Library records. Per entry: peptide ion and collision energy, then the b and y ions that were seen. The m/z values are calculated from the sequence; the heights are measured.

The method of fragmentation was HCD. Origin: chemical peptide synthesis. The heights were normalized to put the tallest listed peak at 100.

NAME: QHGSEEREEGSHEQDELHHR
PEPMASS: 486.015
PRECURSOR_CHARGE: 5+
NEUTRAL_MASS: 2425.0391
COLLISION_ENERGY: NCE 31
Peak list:
156.593/9 <y2++>
175.119/69 <y1+>
225.122/58 <y3++>
266.125/4 <b2+>
281.664/65 <y4++>
312.178/100 <y2+>
346.185/27 <y5++>
400.855/19 <y9+++>
403.699/14 <y6++>
429.866/6 <y10+++>
448.873/17 <y11+++>
449.237/54 <y3+>
455.192/5 <b12+++>
467.728/16 <y7++>
477.207/6 <b8++>
491.887/7 <y12+++>
498.206/8 <b13+++>
532.249/42 <y8++>
539.221/7 <b5+>
541.729/28 <b9++>
562.321/24 <y4+>
600.779/16 <y9++>
629.949/5 <y15+++>
644.295/10 <y10++>
672.806/6 <y11++>
672.963/13 <y16+++>
806.390/6 <y6+>

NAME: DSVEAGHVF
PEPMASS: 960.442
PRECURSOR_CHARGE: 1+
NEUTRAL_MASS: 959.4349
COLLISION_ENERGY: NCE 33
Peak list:
203.066/4 <b2+>
265.155/4 <y2+>
302.135/5 <b3+>
402.214/34 <y3+>
431.177/11 <b4+>
459.235/19 <y4+>
502.214/6 <b5+>
530.272/15 <y5+>
559.236/13 <b6+>
659.315/6 <y6+>
696.295/100 <b7+>
758.383/2 <y7+>
795.363/33 <b8+>
845.415/4 <y8+>

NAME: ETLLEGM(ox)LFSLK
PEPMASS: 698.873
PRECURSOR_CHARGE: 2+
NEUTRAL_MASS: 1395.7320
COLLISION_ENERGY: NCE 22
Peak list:
147.113/11 <y1+>
231.098/15 <b2+>
260.197/8 <y2+>
344.182/36 <b3+>
347.229/39 <y3+>
457.266/22 <b4+>
470.744/2 <y8++>
494.297/17 <y4+>
527.286/20 <y9++>
583.828/31 <y10++>
586.308/16 <b5+>
607.381/9 <y5+>
634.352/4 <y11++>
643.330/1 <b6+>
754.417/6 <y6+>
790.365/2 <b7+>
811.438/100 <y7+>
903.449/5 <b8+>
940.481/97 <y8+>
1050.518/7 <b9+>
1053.565/41 <y9+>
1137.550/2 <b10+>
1166.649/12 <y10+>
1250.634/1 <b11+>

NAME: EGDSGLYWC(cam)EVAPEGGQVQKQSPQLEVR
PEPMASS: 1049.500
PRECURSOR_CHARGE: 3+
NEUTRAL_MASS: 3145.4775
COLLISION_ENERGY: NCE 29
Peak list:
175.119/13 <y1+>
187.071/2 <b2+>
274.187/20 <y2+>
302.098/8 <b3+>
371.216/1 <y6++>
403.230/7 <y3+>
446.152/13 <b5+>
516.314/4 <y4+>
542.809/3 <y9++>
559.236/24 <b6+>
606.838/2 <y10++>
644.373/1 <y5+>
656.373/3 <y11++>
722.299/18 <b7+>
741.425/27 <y6+>
748.913/3 <y13++>
777.423/13 <y14++>
828.457/27 <y7+>
841.945/4 <y15++>
890.471/100 <y16++>
908.378/9 <b8+>
925.990/59 <y17++>
956.516/20 <y8+>
975.524/15 <y18++>
1040.045/12 <y19++>
1068.409/2 <b9+>
1084.611/11 <y9+>
1120.060/30 <y20++>
1212.670/12 <y10+>
1213.100/27 <y21++>
1294.632/13 <y22++>
1311.738/5 <y11+>
1351.174/1 <y23++>
1367.557/3 <b12+>
1439.797/1 <y12+>
1496.818/1 <y13+>
1553.839/3 <y14+>
1779.935/10 <y16+>
1850.972/2 <y17+>